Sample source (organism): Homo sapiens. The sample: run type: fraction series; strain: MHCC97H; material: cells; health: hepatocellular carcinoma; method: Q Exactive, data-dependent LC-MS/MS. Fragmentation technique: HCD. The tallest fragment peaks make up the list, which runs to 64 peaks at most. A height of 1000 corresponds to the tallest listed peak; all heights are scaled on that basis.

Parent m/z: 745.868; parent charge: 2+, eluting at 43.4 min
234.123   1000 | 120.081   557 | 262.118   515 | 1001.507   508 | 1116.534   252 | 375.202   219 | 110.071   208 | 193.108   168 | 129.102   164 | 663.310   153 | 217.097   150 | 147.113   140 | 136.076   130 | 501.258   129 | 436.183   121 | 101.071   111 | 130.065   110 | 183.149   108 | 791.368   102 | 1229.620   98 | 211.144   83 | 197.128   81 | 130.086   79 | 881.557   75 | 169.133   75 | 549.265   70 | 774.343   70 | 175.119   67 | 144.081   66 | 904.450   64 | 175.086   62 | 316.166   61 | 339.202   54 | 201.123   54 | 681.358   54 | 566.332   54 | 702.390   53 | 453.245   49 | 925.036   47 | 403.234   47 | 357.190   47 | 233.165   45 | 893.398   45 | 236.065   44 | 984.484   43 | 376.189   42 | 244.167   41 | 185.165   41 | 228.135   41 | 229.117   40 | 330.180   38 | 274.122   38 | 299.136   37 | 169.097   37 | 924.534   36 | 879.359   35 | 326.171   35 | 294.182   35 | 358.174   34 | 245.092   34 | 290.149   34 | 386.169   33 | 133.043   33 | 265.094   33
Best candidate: NFIDPLQNLC[Carbamidomethyl]EK
How sure: 0.99
Elemental formula: C65H103N17O21S | Calculated mass: 1489.7235 Da | Bond coverage: 9 of 11 | Protein: Endophilin-A2 (SH3GL1, Q99961) | Protein positions: 138-149 | Measured neutral mass: 1489.721 Da | Residues whose order the peaks leave open: N1-F2, C10-E11
Fragment annotation: imm Q at 101.071, imm F at 120.081, y1-H2O at 129.102, y1-NH3 at 130.086, imm C(cam) at 133.043, y1 at 147.113, PL-CO internal at 183.149, ID-CO internal at 201.123, PL internal at 211.144, NL internal at 228.135, ID internal at 229.117, a2 at 234.123, b2-NH3 at 245.092, b2 at 262.118, LC[Carbamidomethyl] internal at 274.122, IDP internal at 326.171, PLQ internal at 339.202, b3-H2O at 357.190, b3-NH3 at 358.174, b3 at 375.202, y3 at 436.183, PLQN internal at 453.245, y8²⁺ at 501.258, y4 at 549.265, PLQNL internal at 566.332, y5 at 663.310, y6-NH3 at 774.343, y6 at 791.368, y7 at 904.450, y8-NH3 at 984.484, y8 at 1001.507, y9 at 1116.534, y10 at 1229.620